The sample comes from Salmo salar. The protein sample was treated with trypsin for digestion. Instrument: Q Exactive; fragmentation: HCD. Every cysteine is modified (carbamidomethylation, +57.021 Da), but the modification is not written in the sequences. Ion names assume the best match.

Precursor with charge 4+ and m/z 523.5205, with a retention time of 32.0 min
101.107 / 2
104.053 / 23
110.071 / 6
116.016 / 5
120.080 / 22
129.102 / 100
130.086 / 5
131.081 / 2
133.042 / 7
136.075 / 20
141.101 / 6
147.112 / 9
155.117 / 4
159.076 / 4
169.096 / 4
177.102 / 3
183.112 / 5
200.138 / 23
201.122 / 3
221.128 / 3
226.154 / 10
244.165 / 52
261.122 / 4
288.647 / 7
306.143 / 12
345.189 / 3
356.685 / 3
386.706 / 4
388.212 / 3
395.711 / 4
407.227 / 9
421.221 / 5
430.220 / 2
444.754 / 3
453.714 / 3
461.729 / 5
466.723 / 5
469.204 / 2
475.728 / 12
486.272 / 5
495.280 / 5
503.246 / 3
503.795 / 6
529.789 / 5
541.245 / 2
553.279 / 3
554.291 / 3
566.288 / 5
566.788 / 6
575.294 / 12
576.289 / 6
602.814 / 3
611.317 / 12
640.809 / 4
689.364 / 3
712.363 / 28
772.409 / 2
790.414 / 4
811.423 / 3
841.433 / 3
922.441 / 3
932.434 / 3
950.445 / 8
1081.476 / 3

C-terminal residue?
Lysine (K).

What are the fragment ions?
147.11 = y1, 244.17 = y2, 407.23 = y3, 554.29 = y4, 611.32 = y5, 712.36 = y6, 356.69 = y6^2+, 811.42 = y7, 200.14 = b2, 388.21 = b8^2+, 444.75 = b9^2+, 495.28 = b10^2+, 575.29 = b11^2+, 640.81 = b12^2+, 129.10 = y1-H2O, 130.09 = y1-NH3, 226.15 = y2-H2O, 183.11 = b2-NH3, 486.27 = b10-H2O^2+, 566.29 = b11-H2O^2+, 131.08 = internal TG-CO, 141.10 = internal PA-CO, 159.08 = internal TG, 169.10 = internal PA, 201.12 = internal VT, 261.12 = internal YP, 306.14 = internal TGF, 469.20 = internal TGFY, 576.29 = internal PAGNVH, 101.11 = immonium K, 104.05 = immonium M, 110.07 = immonium H, 120.08 = immonium F, 133.04 = immonium C(cam), 136.08 = immonium Y, 566.79 = b11-H2O^2+ isotope

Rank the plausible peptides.
AKPAGNVHLTCMVTGFYPK
Assignment confidence: very strong, 99%
Other possibilities: none found

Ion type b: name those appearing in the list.
b2, b8, b9, b10, b11 and b12.

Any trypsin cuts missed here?
No site was missed.